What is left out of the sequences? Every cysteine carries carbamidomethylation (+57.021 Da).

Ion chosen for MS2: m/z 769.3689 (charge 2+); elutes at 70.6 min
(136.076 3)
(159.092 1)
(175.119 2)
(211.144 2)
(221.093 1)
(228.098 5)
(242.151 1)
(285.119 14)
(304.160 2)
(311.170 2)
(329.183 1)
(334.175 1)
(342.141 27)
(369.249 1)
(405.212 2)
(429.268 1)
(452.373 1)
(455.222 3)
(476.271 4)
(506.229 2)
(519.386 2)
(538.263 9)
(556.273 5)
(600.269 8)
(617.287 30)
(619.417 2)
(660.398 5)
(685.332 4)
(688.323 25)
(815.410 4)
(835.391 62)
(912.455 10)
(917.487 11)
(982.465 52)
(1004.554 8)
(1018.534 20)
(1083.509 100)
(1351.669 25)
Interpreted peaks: {"175.119": "y1", "228.098": "b3", "285.119": "b4", "304.160": "y2", "329.183": "internal-GGLT", "342.141": "b5", "455.222": "b6", "538.263": "b7-H2O", "556.273": "b7", "600.269": "y5-NH3", "617.287": "y5", "685.332": "b8-H2O", "688.323": "y6", "835.391": "y7", "982.465": "y8", "1083.509": "y9"}
Proposed sequence: (+27.99)-GAAGGLTFFAPSEER, fairly high
Modifications: formylation on the N-terminus | Molecular formula: C68H100N18O23 | Monoisotopic mass: 1536.7209 Da | Precursor error: +1.5 ppm | Share of listed intensity explained: 76% | Bond coverage: 10 of 14 | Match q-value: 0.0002 | Protein's organism: Chlamydomonas reinhardtii | Neutral mass: 1536.723 Da | Residues the ladder does not order: G1-A3, P11-E13

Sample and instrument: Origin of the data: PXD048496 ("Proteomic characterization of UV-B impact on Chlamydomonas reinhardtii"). This sample is of Chlamydomonas reinhardtii origin. The sample: material: cells, membrane-enriched pellet; treatment: UV-B; time: 16 h; medium: High Salt Medium. Cleavage enzyme: trypsin. Analysis was carried out on Q Exactive HF.